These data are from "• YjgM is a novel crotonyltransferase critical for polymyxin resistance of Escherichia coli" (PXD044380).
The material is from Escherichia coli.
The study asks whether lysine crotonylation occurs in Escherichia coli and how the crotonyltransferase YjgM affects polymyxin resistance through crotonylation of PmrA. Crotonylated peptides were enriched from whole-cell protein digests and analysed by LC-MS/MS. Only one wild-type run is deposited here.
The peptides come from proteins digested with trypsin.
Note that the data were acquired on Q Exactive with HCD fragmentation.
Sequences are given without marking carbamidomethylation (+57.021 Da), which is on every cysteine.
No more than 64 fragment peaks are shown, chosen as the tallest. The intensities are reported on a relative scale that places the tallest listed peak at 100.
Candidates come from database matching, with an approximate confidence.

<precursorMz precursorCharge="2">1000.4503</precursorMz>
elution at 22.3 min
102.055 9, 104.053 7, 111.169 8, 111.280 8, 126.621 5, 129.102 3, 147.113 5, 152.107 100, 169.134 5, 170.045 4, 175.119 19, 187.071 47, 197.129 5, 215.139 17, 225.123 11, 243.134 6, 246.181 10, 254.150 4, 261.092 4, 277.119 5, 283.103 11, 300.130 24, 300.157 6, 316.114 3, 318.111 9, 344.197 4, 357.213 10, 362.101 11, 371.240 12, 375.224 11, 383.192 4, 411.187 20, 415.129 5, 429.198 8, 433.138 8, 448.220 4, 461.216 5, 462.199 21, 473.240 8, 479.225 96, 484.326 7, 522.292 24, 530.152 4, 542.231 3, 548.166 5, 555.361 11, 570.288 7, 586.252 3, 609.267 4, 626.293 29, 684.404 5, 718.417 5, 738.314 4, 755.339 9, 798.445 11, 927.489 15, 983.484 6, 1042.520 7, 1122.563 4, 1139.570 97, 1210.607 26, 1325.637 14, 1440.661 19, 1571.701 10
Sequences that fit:
* ELGEMDDAPDENEALK(+68.03)R (secure)
Modified residues: crotonylation on K16; Calculated mass: 1998.8841 Da; Intensity explained: 42%; Species: Escherichia coli
Peak annotations: 175.119 -> y1, 371.240 -> y2, 484.326 -> y3, 555.361 -> y4, 684.404 -> y5, 798.445 -> y6, 927.489 -> y7, 1042.520 -> y8, 1139.570 -> y9, 570.288 -> y9²⁺, 1210.607 -> y10, 1325.637 -> y11, 1440.661 -> y12, 1571.701 -> y13, 243.134 -> b2, 300.157 -> b3, 429.198 -> b4, 225.123 -> b2-H2O, 411.187 -> b4-H2O, 542.231 -> b5-H2O, 102.055 -> a1, 215.139 -> a2, 318.111 -> int(GEM), 362.101 -> int(MDD), 433.138 -> int(GEMD), 104.053 -> M immonium